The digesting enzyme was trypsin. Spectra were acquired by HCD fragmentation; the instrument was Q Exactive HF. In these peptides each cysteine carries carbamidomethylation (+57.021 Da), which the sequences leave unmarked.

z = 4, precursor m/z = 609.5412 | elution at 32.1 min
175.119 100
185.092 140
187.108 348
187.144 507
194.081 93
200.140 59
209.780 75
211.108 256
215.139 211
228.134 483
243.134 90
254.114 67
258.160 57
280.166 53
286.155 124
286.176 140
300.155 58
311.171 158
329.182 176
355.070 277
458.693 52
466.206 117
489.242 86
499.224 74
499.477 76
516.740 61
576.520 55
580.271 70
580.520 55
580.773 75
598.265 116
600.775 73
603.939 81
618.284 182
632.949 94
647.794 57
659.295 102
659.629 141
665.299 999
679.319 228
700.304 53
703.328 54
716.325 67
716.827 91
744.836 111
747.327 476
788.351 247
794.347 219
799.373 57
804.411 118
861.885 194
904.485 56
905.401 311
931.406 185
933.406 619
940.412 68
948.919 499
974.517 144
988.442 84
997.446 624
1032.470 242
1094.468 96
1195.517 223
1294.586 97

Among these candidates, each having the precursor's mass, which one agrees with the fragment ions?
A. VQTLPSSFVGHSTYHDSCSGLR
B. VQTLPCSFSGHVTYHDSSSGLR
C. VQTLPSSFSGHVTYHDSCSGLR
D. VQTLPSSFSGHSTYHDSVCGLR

VQTLPSSFSGHVTYHDSCSGLR, choice C.

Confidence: confident, 99%
Peak labels: 175.119 (y1) | 679.319 (y6) | 794.347 (y7) | 931.406 (y8) | 466.206 (y8++) | 1094.468 (y9) | 1195.517 (y10) | 598.265 (y10++) | 1294.586 (y11) | 647.794 (y11++) | 716.325 (y12++) | 744.836 (y13++) | 788.351 (y14++) | 861.885 (y15++) | 905.401 (y16++) | 603.939 (y16+++) | 948.919 (y17++) | 632.949 (y17+++) | 997.446 (y18++) | 665.299 (y18+++) | 228.134 (b2) | 329.182 (b3) | 940.412 (y17-NH3++) | 988.442 (y18-H2O++) | 211.108 (b2-NH3) | 311.171 (b3-H2O) | 200.140 (a2) | 185.092 (PS internal) | 187.144 (TL-CO internal) | 215.139 (TL internal) | 716.827 (y12++ iso1)